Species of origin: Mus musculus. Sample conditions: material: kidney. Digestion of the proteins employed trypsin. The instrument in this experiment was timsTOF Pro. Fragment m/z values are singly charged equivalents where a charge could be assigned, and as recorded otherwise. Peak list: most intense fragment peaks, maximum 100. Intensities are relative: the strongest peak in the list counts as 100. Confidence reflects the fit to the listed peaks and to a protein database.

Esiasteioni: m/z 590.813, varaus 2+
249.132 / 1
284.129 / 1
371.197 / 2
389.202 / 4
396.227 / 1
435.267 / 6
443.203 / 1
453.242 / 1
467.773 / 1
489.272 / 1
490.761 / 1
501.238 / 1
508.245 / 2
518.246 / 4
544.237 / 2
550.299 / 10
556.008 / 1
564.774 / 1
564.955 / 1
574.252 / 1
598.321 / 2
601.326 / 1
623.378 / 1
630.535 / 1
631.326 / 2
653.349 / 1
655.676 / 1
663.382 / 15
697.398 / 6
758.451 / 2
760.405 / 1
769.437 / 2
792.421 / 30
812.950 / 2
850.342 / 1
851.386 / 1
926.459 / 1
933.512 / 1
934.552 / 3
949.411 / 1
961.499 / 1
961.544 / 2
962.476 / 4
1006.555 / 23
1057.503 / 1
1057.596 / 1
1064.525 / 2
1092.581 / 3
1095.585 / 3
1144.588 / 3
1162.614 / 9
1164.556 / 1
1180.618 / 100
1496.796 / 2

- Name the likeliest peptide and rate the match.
  - SSK[hydroxyisobutyryl]ELDFLR | 90%

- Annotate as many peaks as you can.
  m/z 371.197: b3-H2O+
m/z 389.202: b3+
m/z 435.267: y3+
m/z 489.272: int. LDFL
m/z 518.246: b4+
m/z 550.299: y4+
m/z 631.326: b5+
m/z 663.382: y5+
m/z 792.421: y6+
m/z 1006.555: y7+
m/z 1180.618: precursor+

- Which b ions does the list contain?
  b3, b4 and b5.

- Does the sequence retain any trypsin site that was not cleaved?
  There are none.

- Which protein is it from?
  Periplakin (Ppl, Q9R269), residues 1553 to 1561.

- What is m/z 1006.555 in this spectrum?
  m/z 1006.555 is identified as y7+, representing the last 7 residues (KELDFLR), charge 1+.